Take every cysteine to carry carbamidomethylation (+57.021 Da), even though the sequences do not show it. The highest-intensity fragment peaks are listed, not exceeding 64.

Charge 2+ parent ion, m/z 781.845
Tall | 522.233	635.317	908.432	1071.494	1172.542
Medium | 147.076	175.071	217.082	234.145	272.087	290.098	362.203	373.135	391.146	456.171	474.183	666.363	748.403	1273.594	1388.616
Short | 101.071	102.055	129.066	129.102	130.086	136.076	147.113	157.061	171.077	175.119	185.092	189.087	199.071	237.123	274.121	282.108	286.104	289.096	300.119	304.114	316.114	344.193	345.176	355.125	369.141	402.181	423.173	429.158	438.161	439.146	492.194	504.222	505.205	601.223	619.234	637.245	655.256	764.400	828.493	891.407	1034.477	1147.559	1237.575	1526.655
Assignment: SSDTTYCILCQSK (99%)
Theoretical neutral mass: 1561.6752 Da
Explained intensity: 83%
Measured neutral mass: 1561.675 Da
Order taken from the database: none
Peak annotations: 101.07 is Imm-Q | 129.10 is y_1-H2O | 130.09 is y_1-NH3 | 136.08 is Imm-Y | 147.08 is a_2 | 147.11 is y_1 | 157.06 is b_2-H2O | 175.07 is b_2 | 189.09 is DT-CO internal | 199.07 is DT-H2O internal | 217.08 is DT internal | 234.15 is y_2 | 272.09 is b_3-H2O | 274.12 is CI internal | 286.10 is SDT-H2O internal | 289.10 is CQ internal | 290.10 is b_3 | 304.11 is SDT internal | 344.19 is y_3-H2O | 345.18 is y_3-NH3 | 362.20 is y_3 | 373.14 is b_4-H2O | 391.15 is b_4 | 402.18 is LCQ internal | 474.18 is b_5-H2O | 492.19 is b_5 | 504.22 is y_4-H2O | 505.21 is y_4-NH3 | 522.23 is y_4 | 635.32 is y_5 | 637.25 is b_6-H2O | 655.26 is b_6 | 748.40 is y_6 | 891.41 is y_7-NH3 | 908.43 is y_7 | 1071.49 is y_8 | 1172.54 is y_9 | 1273.59 is y_10 | 1388.62 is y_11

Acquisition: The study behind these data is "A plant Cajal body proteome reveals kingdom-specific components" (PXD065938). Sample origin: Nicotiana benthamiana. Sample details: material: leaf nuclear fractions and isolated Cajal bodies; extract: fluorescence-activated sorted nuclei and particles, crosslink reversed; method: label-free, Orbitrap Exploris 480, top20 HCD; pooled peak list. Proteins were proteolysed with trypsin. The peak lists were processed by MaxQuant, which moves fragments of known charge to their 1+ m/z.